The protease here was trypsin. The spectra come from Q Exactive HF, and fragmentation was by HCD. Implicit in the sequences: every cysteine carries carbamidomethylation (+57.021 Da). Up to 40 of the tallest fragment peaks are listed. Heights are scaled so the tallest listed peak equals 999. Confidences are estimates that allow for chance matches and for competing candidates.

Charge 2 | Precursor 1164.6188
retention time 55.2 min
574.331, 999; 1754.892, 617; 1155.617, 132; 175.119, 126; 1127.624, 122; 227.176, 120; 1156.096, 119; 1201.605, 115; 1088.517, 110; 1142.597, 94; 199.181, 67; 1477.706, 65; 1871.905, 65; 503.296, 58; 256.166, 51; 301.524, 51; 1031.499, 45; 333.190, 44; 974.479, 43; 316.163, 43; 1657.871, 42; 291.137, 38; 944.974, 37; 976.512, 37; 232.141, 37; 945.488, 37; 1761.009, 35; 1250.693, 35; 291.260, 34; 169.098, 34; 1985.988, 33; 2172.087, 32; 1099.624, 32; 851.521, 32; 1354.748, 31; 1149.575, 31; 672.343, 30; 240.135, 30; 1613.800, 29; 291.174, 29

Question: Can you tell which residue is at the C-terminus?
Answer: R = arginine.

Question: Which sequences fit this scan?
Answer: LLVNPTGRFEIGGPMGDAGLTGR [confident, 99%]

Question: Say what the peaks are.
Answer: 175.119: y1, 199.181: a2, 227.176: b2, 232.141: y2, 316.163: y3-NH3, 333.190: y3, 503.296: y5, 574.331: y6, 851.521: b8, 944.974: y19 2+, 974.479: y10, 1031.499: y11, 1088.517: y12, 1099.624: a10, 1127.624: b10, 1155.617: p-H2O 2+, 1156.096: p-NH3 2+, 1201.605: y13, 1354.748: b13, 1477.706: y15, 1754.892: b17, 1871.905: y19-NH3

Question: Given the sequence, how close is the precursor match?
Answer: That is an error of +7.5 ppm, since the calculated m/z is 1164.6101.

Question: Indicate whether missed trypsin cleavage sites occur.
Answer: The enzyme failed to cut after R8, giving a count of 1.

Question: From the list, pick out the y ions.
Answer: y1, y2, y3, y5, y6, y10, y11, y12, y13, y15 and y19.